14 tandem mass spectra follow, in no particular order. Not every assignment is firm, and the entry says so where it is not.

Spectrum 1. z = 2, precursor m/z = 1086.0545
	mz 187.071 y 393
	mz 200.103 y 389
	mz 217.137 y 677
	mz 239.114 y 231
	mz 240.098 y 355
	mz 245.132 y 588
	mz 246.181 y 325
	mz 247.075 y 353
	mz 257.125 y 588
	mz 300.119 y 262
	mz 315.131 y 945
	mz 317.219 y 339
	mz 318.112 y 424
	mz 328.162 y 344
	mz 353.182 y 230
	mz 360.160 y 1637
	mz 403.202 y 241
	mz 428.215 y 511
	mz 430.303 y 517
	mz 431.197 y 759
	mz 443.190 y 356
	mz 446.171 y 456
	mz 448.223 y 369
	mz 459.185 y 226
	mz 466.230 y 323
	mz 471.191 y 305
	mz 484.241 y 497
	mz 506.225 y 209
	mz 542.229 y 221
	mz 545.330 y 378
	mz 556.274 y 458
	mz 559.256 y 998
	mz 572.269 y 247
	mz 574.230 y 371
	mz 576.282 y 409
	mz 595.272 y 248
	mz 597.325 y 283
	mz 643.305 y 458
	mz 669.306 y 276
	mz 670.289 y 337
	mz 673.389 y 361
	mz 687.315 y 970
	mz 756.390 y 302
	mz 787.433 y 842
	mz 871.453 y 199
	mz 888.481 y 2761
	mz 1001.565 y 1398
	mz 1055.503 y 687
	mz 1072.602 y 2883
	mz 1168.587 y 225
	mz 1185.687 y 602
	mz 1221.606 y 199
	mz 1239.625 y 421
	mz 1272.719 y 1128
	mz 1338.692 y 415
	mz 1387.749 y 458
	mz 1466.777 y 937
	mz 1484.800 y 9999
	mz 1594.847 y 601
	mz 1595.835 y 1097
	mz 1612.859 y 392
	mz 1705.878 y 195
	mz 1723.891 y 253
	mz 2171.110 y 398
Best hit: LMDAQQPDSIAITNQDLAVK (confidence 99%)
Modified residues: none; Calculated mass: 2170.0940 Da; Neutral mass: 2170.094 Da; Residues whose order the peaks leave open: L1-M2, V19-K20
Peak identities: 187.071 int. DA, 200.103 int. AQ, 217.137 a2, 245.132 b2, 246.181 y2, 247.075 int. MD, 257.125 int. QQ, 300.119 int. PDS, 315.131 int. DAQ, 317.219 y3, 318.112 int. MDA, 328.162 int. AQQ, 360.160 b3, 403.202 a4, 428.215 int. QDLA, 430.303 y4, 431.197 b4, 443.190 int. DAQQ, 446.171 int. MDAQ, 459.185 int. TNQD, 484.241 int. PDSIA, 542.229 b5-NH3, 545.330 y5, 559.256 b5, 597.325 int. PDSIAI, 669.306 b6-H2O, 670.289 b6-NH3, 673.389 y6, 687.315 b6, 787.433 y7, 871.453 y8-NH3, 888.481 y8, 1001.565 y9, 1072.602 y10, 1185.687 y11, 1272.719 y12, 1387.749 y13, 1466.777 y14-H2O, 1484.800 y14, 1594.847 y15-H2O, 1595.835 y15-NH3, 1612.859 y15, 1723.891 y16-NH3, 2171.110 p

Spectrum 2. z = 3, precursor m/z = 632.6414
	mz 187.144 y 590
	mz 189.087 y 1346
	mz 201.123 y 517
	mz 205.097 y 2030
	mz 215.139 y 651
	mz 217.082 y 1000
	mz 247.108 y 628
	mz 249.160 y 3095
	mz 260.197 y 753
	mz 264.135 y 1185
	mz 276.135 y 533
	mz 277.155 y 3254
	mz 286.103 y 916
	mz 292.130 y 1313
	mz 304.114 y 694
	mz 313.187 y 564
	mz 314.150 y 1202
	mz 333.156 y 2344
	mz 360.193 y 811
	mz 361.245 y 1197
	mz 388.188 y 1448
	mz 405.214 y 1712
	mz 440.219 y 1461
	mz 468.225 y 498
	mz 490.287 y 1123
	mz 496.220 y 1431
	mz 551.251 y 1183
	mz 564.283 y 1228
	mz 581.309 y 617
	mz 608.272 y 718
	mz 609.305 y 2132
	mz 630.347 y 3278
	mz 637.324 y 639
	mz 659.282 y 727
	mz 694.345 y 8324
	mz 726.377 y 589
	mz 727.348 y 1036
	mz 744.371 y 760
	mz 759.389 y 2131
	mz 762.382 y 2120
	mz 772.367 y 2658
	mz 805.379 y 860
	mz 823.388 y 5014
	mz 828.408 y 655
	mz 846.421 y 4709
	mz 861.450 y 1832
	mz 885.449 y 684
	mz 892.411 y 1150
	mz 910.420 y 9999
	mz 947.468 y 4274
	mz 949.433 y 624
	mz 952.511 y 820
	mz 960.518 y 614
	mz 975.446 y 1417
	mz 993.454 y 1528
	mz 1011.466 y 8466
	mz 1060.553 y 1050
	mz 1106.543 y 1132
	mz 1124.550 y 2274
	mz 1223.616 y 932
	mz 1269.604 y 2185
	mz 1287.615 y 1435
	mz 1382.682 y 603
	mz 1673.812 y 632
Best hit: GFQYLYLTSEGM[Oxidation]ETLK (confidence 99%)
Modified residues: oxidation on M12; Calculated mass: 1894.9023 Da; Neutral mass: 1894.902 Da; Residues whose order the peaks leave open: G1-F2, L15-K16
Peak identities: 187.144 int. LT-CO, 189.087 int. TS, 205.097 b2, 215.139 int. LT, 217.082 int. SE, 249.160 int. YL-CO, 260.197 y2, 264.135 int. QY-CO, 276.135 int. FQ, 277.155 int. YL, 292.130 int. QY, 333.156 b3, 361.245 y3, 405.214 int. QYL, 440.219 int. YLY, 468.225 a4, 490.287 y4, 496.220 b4, 581.309 a5, 609.305 b5, 630.347 y6-CH4SO, 637.324 y5, 694.345 y6, 744.371 a6, 759.389 y7-CH4SO, 772.367 b6, 805.379 y7-H2O, 823.388 y7, 846.421 y14^2, 885.449 b7, 892.411 y8-H2O, 910.420 y8, 947.468 y9-CH4SO, 993.454 y9-H2O, 1011.466 y9, 1060.553 y10-CH4SO, 1106.543 y10-H2O, 1124.550 y10, 1223.616 y11-CH4SO, 1269.604 y11-H2O, 1287.615 y11, 1382.682 y12-H2O, 1673.812 y14-H2O

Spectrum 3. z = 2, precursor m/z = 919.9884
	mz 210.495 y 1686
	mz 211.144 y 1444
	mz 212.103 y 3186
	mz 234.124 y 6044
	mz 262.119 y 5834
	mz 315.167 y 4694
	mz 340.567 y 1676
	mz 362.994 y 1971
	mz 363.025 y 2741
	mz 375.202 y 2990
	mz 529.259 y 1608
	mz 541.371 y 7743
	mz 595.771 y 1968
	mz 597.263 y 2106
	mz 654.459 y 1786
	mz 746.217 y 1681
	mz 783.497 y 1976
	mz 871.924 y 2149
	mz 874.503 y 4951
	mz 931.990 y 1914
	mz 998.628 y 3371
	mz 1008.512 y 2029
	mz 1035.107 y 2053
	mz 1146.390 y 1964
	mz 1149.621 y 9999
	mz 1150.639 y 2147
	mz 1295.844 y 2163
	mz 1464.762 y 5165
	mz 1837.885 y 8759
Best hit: NFISDLFQGTLTNQIK (confidence 90%)
Modified residues: none; Calculated mass: 1837.9574 Da; Neutral mass: 1837.962 Da; Residues whose order the peaks leave open: N1-F2, S4-L6, F7-Q8, G9-K16
Peak identities: 234.124 a2, 262.119 b2, 375.202 b3, 874.503 y8, 1149.621 y10, 1464.762 y13

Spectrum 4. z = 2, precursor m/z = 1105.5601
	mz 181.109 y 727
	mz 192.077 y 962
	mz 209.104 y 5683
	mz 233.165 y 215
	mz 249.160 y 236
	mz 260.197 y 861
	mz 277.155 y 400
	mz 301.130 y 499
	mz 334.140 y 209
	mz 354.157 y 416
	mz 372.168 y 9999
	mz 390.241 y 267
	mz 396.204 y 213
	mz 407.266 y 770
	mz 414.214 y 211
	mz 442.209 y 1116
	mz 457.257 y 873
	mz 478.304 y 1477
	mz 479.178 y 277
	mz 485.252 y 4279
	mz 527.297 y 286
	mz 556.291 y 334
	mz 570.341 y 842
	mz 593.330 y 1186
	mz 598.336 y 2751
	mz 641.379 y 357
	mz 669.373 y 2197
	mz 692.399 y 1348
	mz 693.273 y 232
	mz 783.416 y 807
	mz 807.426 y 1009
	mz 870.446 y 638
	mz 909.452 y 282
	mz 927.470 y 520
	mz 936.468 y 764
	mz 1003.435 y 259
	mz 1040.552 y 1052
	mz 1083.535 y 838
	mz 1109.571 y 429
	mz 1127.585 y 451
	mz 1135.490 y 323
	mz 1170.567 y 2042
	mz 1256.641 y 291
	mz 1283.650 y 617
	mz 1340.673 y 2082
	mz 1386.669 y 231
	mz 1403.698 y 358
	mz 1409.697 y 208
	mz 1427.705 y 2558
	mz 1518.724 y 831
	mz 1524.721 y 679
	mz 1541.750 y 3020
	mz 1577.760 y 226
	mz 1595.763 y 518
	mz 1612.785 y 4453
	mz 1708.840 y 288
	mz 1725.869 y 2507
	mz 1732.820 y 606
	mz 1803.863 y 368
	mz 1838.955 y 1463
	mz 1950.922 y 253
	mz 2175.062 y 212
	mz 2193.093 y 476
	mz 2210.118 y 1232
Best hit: AHYLLANSGLSFEDVDAFIK (confidence 99%)
Modified residues: none; Calculated mass: 2209.1055 Da; Neutral mass: 2209.106 Da; Residues whose order the peaks leave open: A1-H2, I19-K20
Peak identities: 181.109 a2, 209.104 b2, 249.160 int. YL-CO, 260.197 y2, 277.155 int. YL, 301.130 int. HY, 334.140 int. DAF, 354.157 b3-H2O, 372.168 b3, 390.241 y3-NH3, 407.266 y3, 414.214 int. HYL, 457.257 a4, 478.304 y4, 479.178 int. SFED, 485.252 b4, 527.297 int. HYLL, 570.341 a5, 593.330 y5, 598.336 b5, 641.379 a6, 669.373 b6, 692.399 y6, 783.416 b7, 807.426 y7, 870.446 b8, 909.452 b9-H2O, 927.470 b9, 936.468 y8, 1040.552 b10, 1083.535 y9, 1109.571 b11-H2O, 1127.585 b11, 1170.567 y10, 1256.641 b12-H2O, 1283.650 y11, 1340.673 y12, 1386.669 b13-NH3, 1403.698 b13, 1409.697 y13-H2O, 1427.705 y13, 1518.724 b14, 1524.721 y14-NH3, 1541.750 y14, 1595.763 y15-NH3, 1612.785 y15, 1708.840 y16-NH3, 1725.869 y16, 1732.820 b16, 1803.863 b17, 1838.955 y17, 1950.922 b18, 2210.118 p

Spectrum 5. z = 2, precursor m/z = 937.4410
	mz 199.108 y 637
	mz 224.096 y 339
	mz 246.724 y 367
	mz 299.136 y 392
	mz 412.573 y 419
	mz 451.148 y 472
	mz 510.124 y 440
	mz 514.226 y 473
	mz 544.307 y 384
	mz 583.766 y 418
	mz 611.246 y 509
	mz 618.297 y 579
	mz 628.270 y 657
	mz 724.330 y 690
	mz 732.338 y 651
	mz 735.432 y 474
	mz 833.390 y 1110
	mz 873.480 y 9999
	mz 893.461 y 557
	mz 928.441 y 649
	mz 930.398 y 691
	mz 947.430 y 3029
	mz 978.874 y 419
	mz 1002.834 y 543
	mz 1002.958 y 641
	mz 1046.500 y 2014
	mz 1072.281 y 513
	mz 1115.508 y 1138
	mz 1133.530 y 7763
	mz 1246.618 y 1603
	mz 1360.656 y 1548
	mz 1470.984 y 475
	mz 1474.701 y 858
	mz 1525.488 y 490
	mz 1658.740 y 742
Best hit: TPSNNNISVNTNGGSNAGR (confidence 99%)
Modified residues: none; Calculated mass: 1872.8674 Da; Neutral mass: 1872.867 Da; Residues whose order the peaks leave open: T1-P2, S3-N4, G13-R19
Peak identities: 199.108 b2, 299.136 int. PSN, 514.226 b5, 611.246 b6-NH3, 618.297 y7, 628.270 b6, 724.330 b7-NH3, 732.338 y8, 833.390 y9, 928.441 p-H2O^2, 930.398 y10-NH3, 947.430 y10, 1046.500 y11, 1133.530 y12, 1246.618 y13, 1360.656 y14, 1474.701 y15, 1658.740 y17-NH3

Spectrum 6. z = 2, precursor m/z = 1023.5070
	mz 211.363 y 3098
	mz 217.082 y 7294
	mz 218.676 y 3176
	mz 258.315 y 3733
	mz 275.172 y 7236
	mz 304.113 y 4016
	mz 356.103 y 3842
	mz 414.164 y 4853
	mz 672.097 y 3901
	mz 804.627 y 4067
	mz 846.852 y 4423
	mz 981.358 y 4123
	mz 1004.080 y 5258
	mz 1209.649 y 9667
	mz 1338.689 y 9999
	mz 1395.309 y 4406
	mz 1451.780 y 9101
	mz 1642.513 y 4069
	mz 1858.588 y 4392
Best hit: SESQYLEGFDFLELIAGK (confidence 90%)
Modified residues: none; Calculated mass: 2044.9993 Da; Neutral mass: 2044.999 Da; Residues whose order the peaks leave open: S1-E2, Q4-Y5, G8-I15, A16-K18
Peak identities: 217.082 b2, 275.172 y3, 304.113 b3, 414.164 b4-H2O, 1209.649 y11, 1338.689 y12, 1451.780 y13

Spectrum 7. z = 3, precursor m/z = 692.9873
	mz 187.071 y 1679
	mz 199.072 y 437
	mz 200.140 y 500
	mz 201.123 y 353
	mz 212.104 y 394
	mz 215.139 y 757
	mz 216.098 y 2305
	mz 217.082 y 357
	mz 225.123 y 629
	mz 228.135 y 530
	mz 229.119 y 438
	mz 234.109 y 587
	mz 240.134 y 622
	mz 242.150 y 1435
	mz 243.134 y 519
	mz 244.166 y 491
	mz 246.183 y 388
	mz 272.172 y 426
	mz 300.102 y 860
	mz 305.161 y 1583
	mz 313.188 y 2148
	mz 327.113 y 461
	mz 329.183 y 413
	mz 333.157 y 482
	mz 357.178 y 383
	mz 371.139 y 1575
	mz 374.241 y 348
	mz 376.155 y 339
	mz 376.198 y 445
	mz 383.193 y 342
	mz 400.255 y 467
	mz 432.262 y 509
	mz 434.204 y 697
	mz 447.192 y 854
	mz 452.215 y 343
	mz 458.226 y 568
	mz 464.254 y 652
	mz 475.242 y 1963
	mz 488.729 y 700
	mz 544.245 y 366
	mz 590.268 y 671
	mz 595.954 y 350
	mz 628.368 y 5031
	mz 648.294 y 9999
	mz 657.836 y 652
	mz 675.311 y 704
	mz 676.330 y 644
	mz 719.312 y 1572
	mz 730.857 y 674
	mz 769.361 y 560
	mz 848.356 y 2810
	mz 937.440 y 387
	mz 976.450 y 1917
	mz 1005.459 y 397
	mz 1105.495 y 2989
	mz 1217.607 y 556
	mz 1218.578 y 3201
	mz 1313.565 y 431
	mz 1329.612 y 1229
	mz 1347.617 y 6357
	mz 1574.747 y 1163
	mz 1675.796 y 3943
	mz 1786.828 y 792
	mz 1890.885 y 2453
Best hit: GESQTNIEIEKEEDWNR (confidence 99%)
Modified residues: none; Calculated mass: 2075.9396 Da; Neutral mass: 2075.940 Da; Residues whose order the peaks leave open: G1-E2, S3-Q4, W15-R17
Peak identities: 187.071 b2, 199.072 int. ES-H2O, 200.140 int. NI-CO, 215.139 int. IE-CO, 216.098 int. SQ, 217.082 int. ES, 225.123 int. IE-H2O, 228.135 int. NI, 243.134 int. IE, 329.183 int. TNI, 357.178 int. NIE, 458.226 int. TNIE, 475.242 y3, 488.729 y7^2, 544.245 y8-H2O^2, 590.268 y4, 719.312 y5, 730.857 y11^2, 848.356 y6, 937.440 y15-NH3^2, 976.450 y7, 1105.495 y8, 1218.578 y9, 1329.612 y10-H2O, 1347.617 y10, 1574.747 y12, 1675.796 y13, 1786.828 y14-NH3, 1890.885 y15

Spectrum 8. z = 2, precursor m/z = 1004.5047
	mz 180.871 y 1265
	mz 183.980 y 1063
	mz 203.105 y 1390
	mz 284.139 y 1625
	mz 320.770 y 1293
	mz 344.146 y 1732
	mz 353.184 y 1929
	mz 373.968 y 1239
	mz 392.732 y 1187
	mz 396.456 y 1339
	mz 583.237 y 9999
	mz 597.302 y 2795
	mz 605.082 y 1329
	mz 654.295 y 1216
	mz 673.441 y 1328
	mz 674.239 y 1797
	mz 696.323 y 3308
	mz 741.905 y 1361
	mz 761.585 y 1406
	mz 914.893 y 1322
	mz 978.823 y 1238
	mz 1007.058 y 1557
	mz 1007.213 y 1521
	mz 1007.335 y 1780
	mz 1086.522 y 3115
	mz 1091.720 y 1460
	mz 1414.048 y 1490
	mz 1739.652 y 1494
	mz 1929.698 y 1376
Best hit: [Gln->pyro-Glu]-QQIDDLLLPGNTNLPWTS (confidence 60%)
Neutral mass: 2006.995 Da
Peak identities: 344.146 int. IDD, 353.184 b3, 583.237 b5, 597.302 int. PGNTNL, 696.323 b6, 1086.522 y10

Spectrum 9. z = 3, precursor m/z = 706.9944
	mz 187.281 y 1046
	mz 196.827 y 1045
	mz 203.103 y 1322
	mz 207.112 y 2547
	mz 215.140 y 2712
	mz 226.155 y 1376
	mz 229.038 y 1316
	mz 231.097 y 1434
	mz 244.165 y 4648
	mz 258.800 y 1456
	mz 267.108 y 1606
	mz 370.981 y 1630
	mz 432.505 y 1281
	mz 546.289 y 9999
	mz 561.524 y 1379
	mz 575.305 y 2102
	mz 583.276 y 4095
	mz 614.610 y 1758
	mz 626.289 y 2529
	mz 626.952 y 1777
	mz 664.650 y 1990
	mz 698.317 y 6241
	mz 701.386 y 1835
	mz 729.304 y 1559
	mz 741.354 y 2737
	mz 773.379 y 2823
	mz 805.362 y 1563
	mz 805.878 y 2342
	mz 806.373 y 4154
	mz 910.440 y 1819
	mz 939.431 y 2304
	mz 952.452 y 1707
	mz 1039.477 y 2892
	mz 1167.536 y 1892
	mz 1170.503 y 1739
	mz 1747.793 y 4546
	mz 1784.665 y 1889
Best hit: ELEHENTVQEHEQNTGPK (confidence 90%)
Modified residues: none; Calculated mass: 2117.9614 Da; Neutral mass: 2117.961 Da; Residues whose order the peaks leave open: E1-L2, N6-V8, E12-G16, P17-K18
Peak identities: 215.140 a2, 226.155 y2-H2O, 244.165 y2, 626.289 y16^3, 741.354 y13^2, 773.379 y7, 805.878 y14^2, 806.373 y14^2+i, 910.440 y8, 952.452 b8, 1039.477 y9, 1167.536 y10, 1747.793 y15

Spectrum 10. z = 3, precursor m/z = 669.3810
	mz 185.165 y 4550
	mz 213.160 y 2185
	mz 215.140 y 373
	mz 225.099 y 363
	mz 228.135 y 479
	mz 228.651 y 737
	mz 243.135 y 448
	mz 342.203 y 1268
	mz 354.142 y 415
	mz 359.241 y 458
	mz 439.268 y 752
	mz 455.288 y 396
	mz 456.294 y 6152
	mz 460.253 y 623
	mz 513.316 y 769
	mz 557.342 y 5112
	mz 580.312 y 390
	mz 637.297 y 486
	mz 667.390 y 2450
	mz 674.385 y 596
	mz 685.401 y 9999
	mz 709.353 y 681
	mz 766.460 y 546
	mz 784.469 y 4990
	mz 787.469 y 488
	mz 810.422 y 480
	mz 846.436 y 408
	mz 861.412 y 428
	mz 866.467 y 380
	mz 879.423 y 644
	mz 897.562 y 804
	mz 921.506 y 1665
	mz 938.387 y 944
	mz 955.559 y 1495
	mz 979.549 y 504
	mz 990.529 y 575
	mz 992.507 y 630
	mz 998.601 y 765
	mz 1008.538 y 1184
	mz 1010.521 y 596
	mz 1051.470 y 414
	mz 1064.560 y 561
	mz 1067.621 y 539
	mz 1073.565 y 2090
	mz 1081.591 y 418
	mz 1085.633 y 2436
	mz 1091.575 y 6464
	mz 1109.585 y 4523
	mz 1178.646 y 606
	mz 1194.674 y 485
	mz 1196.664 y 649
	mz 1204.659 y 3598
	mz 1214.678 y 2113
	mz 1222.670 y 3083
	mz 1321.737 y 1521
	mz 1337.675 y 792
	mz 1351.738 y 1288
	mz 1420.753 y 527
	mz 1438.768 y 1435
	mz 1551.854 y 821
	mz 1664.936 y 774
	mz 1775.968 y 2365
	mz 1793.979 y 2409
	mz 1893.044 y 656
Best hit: LVELLSHESTLVQTPALR (confidence 99%)
Modified residues: none; Calculated mass: 2005.1208 Da; Neutral mass: 2005.121 Da; Residues whose order the peaks leave open: A16-R18
Peak identities: 185.165 a2, 213.160 b2, 215.140 int. TL, 225.099 int. SH, 228.135 int. VQ, 228.651 y4^2, 243.135 int. EL, 342.203 b3, 354.142 int. SHE, 359.241 y3, 439.268 y4-NH3, 455.288 b4, 456.294 y4, 557.342 y5, 667.390 y6-H2O, 685.401 y6, 766.460 y7-H2O, 784.469 y7, 897.562 y8, 921.506 b8, 990.529 b9-H2O, 998.601 y9, 1008.538 b9, 1067.621 y10-H2O, 1081.591 a10, 1085.633 y10, 1091.575 b10-H2O, 1109.585 b10, 1194.674 a11, 1196.664 y11-H2O, 1204.659 b11-H2O, 1214.678 y11, 1222.670 b11, 1321.737 b12, 1351.738 y12, 1420.753 y13-H2O, 1438.768 y13, 1551.854 y14, 1664.936 y15, 1775.968 y16-H2O, 1793.979 y16, 1893.044 y17

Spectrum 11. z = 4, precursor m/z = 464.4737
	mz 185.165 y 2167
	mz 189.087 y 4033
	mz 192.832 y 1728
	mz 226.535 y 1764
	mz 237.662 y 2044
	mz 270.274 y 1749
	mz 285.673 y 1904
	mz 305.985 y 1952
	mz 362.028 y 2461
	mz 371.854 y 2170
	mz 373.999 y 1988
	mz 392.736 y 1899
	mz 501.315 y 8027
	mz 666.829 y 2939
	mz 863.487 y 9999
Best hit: STSTFSDHEPQHTKPR (confidence 60%)
Neutral mass: 1853.866 Da
Peak identities: 189.087 b2, 501.315 y4, 863.487 y7

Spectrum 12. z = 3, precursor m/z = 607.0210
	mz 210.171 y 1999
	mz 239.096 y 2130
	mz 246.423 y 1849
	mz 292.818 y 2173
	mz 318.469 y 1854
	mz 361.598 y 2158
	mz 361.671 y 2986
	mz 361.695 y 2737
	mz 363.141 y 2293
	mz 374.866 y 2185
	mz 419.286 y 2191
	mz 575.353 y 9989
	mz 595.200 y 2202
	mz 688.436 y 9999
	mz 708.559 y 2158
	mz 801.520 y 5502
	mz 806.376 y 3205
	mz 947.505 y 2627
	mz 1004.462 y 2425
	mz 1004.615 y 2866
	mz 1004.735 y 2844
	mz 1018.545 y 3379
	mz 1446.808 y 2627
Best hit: VGYQPNFLVLISSLIR (confidence 90%)
Modified residues: none; Calculated mass: 1818.0404 Da; Neutral mass: 1818.041 Da; Residues whose order the peaks leave open: V1-F7, L8-V9, S12-R16
Peak identities: 575.353 y5, 688.436 y6, 801.520 y7, 806.376 b7, 1018.545 b9

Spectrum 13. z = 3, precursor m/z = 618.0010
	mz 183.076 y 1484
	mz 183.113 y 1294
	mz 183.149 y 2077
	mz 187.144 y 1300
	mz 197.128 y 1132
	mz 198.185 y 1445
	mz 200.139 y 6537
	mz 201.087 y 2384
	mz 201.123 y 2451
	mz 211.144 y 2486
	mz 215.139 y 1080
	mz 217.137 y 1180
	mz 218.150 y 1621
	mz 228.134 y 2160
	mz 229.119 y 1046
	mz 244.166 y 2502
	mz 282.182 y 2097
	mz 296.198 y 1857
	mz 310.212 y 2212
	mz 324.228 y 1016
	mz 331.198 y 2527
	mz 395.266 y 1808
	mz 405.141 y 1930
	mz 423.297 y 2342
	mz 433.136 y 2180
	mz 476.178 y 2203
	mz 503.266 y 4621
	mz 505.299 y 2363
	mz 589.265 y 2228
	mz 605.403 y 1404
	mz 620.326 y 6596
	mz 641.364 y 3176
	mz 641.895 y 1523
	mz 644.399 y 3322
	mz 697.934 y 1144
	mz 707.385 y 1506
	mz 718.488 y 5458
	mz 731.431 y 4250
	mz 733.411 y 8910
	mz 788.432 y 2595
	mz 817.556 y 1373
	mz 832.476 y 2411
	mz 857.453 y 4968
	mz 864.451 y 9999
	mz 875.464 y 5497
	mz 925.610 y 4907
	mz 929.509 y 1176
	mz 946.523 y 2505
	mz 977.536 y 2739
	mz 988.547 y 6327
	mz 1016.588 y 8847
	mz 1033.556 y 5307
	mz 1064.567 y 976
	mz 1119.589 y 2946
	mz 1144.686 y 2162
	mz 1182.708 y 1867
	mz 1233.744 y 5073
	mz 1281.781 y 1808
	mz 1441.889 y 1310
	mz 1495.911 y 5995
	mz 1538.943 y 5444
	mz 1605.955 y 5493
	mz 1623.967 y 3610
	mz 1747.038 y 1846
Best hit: KPSGTGLFSLMIDSSIAK (confidence 90%)
Modified residues: none; Calculated mass: 1850.9812 Da; Neutral mass: 1850.981 Da; Residues whose order the peaks leave open: K1-L7, S14-I16, A17-K18
Peak identities: 200.139 y2-H2O, 201.123 y2-NH3, 218.150 y2, 505.299 y5, 620.326 y6, 641.364 b7, 733.411 y7, 788.432 b8, 857.453 b9-H2O, 864.451 y8, 875.464 b9, 977.536 y9, 988.547 b10, 1064.567 y10, 1119.589 b11

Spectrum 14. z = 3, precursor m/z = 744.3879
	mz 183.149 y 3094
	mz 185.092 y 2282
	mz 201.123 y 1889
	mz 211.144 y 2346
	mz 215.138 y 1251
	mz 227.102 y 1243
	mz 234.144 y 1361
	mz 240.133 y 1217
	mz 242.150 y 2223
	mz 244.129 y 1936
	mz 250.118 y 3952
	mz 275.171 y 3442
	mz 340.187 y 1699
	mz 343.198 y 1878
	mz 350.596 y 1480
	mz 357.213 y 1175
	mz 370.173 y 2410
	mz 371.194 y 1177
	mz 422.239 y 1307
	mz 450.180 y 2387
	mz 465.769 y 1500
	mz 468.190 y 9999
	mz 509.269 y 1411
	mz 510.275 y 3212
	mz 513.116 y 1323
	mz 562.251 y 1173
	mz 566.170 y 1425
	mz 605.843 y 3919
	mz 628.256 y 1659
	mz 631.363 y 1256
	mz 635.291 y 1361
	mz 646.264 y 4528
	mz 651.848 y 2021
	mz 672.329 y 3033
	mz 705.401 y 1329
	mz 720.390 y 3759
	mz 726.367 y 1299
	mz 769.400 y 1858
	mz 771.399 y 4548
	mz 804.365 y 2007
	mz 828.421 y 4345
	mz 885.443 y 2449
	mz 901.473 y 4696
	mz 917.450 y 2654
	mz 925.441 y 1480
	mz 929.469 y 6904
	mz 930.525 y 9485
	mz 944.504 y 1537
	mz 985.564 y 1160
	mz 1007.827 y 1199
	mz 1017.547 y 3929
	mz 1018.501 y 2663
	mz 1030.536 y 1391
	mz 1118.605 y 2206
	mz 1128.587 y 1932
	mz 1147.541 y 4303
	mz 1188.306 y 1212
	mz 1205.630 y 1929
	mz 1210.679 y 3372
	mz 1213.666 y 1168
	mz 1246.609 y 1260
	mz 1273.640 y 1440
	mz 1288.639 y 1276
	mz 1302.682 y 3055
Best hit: RIESEGVGTPSTSPISSLASQK (confidence 90%)
Modified residues: none; Calculated mass: 2230.1441 Da; Neutral mass: 2230.142 Da; Residues whose order the peaks leave open: R1-G6, T12-S13, P14-I15, S16-S20, Q21-K22
Peak identities: 275.171 y2, 465.769 y9^2, 651.848 y13^2, 672.329 b6, 720.390 y7, 771.399 b7, 828.421 b8, 901.473 a9, 929.469 b9, 930.525 y9, 1118.605 y11, 1205.630 y12, 1302.682 y13

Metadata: Biological source: Saccharomyces cerevisiae. Proteolysis was carried out with trypsin. The instrument in this experiment was Orbitrap Fusion Lumos. Multiply charged fragments may be listed at their singly charged m/z, since the data were charge-deconvoluted.